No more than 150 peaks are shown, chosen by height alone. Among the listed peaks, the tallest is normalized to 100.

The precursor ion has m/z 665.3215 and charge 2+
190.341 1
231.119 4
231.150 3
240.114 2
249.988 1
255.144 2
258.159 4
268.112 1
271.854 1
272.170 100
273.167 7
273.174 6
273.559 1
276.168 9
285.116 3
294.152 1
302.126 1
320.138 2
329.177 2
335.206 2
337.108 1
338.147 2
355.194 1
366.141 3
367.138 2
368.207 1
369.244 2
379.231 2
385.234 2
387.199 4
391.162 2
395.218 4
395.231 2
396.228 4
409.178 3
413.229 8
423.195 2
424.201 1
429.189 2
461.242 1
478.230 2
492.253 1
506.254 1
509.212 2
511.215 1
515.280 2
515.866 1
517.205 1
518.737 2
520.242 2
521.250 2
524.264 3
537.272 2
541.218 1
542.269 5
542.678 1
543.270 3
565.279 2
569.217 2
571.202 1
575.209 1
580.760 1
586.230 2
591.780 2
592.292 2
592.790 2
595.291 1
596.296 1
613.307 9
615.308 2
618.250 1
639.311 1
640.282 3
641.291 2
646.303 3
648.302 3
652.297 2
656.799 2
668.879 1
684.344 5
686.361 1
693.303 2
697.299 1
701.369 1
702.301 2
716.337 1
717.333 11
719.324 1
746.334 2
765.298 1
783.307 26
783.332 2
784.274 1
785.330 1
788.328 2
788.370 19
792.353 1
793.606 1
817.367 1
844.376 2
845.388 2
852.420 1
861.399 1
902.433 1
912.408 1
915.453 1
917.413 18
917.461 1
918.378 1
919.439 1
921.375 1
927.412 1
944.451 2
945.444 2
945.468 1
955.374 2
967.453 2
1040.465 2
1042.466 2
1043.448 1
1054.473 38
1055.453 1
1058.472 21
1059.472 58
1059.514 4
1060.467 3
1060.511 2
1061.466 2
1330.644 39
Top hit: FKHEAAC[Carbamidomethyl]VDPR
Probability: 99%
Molecular formula: C57H88N18O17S
Intensity explained: 50%
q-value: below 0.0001
Taxon: Caulobacter vibrioides
Peaks accounted for: [(272.170, "y2"), (387.199, "y3"), (646.303, "y5"), (717.333, "y6"), (788.370, "y7"), (917.413, "y8"), (1054.473, "y9"), (591.780, "y10 2+"), (276.168, "b2"), (413.229, "b3"), (542.269, "b4"), (613.307, "b5"), (684.344, "b6"), (844.376, "b7"), (1058.472, "b9"), (255.144, "y2-NH3"), (518.737, "y9-H2O 2+"), (258.159, "b2-H2O"), (395.218, "b3-H2O"), (524.264, "b4-H2O"), (595.291, "b5-H2O"), (1040.465, "b9-H2O"), (385.234, "a3"), (656.799, "prec-NH3 2+"), (338.147, "HEA internal"), (273.174, "y2 M+1"), (543.270, "b4 M+1"), (596.296, "b5-H2O M+1")]

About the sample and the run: Sample origin: Caulobacter vibrioides NA1000. Peptides were generated by digestion with trypsin. MS instrument: timsTOF Pro.